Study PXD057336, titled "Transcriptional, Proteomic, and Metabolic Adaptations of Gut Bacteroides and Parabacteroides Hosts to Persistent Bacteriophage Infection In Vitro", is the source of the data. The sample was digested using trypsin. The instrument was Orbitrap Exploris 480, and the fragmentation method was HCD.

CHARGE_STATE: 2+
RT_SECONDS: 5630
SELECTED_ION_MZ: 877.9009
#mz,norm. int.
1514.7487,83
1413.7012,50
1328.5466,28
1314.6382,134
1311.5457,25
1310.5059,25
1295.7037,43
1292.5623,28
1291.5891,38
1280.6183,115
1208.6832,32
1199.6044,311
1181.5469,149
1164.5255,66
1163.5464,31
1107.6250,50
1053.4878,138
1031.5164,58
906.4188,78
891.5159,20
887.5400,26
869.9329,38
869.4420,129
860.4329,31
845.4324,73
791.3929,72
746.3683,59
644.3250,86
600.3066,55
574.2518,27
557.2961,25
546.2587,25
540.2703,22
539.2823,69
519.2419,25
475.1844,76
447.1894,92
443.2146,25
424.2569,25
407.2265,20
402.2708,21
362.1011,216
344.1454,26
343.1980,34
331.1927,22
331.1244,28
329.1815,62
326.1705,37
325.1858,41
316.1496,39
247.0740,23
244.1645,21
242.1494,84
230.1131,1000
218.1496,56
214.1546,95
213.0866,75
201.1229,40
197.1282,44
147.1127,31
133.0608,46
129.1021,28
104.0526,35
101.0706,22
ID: MDDIVQFDFPTDSPK
Confidence: secure
Also possible: nothing close
Modified residues: none; Chemical formula: C78H115N17O27S; Theoretical neutral mass: 1753.7869 Da; Error: +0.2 ppm; Order not shown by the fragments: M1-D2, P10-S13
Peak annotations: y1+ (147.1127), y2+ (244.1645), y6+ (644.3250), y7+ (791.3929), y8+ (906.4188), y9+ (1053.4878), y10+ (1181.5469), y11+ (1280.6183), b2+ (247.0740), b3+ (362.1011), b4+ (475.1844), b5+ (574.2518), y1-H2O+ (129.1021), y10-NH3+ (1164.5255), a4+ (447.1894), a5+ (546.2587), internal DDI (344.1454), internal DDIV (443.2146), imm(Q) (101.0706), imm(M) (104.0526)
Further peaks fit a co-eluting peptide: QLTVDPAWVNLADDAK, charge 2, m/z 878.45; its peaks: y2+ (218.1496), b2+ (242.1494), b3+ (343.1980), y5+ (519.2419), b5+ (557.2961), y7+ (746.3683), y8+ (845.4324), y9+ (1031.5164), y11+ (1199.6044), y12+ (1314.6382), y13+ (1413.7012), y14+ (1514.7487)